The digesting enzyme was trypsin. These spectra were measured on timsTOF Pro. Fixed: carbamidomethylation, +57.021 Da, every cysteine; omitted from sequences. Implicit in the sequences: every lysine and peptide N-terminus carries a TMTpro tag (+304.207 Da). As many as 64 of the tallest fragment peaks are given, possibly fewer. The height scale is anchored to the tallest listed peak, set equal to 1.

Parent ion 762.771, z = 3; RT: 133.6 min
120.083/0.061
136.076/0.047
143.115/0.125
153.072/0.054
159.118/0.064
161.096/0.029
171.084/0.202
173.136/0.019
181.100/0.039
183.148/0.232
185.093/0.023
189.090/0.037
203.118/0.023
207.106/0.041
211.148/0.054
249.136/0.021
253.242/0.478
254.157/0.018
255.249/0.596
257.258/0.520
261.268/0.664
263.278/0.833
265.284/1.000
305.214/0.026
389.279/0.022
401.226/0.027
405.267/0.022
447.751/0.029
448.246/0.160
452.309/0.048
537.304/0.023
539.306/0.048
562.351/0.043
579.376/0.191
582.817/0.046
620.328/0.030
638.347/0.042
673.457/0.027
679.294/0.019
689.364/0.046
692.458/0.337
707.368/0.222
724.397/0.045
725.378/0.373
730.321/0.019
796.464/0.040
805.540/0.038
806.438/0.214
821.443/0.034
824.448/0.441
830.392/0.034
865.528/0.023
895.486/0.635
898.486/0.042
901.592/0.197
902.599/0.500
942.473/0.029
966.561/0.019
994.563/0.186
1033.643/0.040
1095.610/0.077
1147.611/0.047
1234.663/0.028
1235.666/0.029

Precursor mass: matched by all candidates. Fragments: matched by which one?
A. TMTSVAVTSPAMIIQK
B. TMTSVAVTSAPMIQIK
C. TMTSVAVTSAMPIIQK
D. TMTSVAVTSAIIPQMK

Select C (TMTSVAVTSAMPIIQK). Matches among the b and y ions: 10 for A, 10 for B, 12 for C and 8 for D.

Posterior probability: 0.99
Peak labels:
| m/z | ion |
|---|---|
| 895.486 | b6 |
| 902.599 | y5 |
| 824.448 | b5 |
| 725.378 | b4 |
| 692.458 | y3 |
| 707.368 | b4-H2O |
| 806.438 | b5-H2O |
| 579.376 | y2 |
| 994.563 | b7 |
| 1095.610 | b8 |
| 562.351 | y2-NH3 |
| 638.347 | b3 |
| 1033.643 | y6 |
| 805.540 | y4 |
| 620.328 | b3-H2O |
| 1235.666 | b10-H2O |
| 305.214 | tag ion |
| 537.304 | b2 |
| 966.561 | a7 |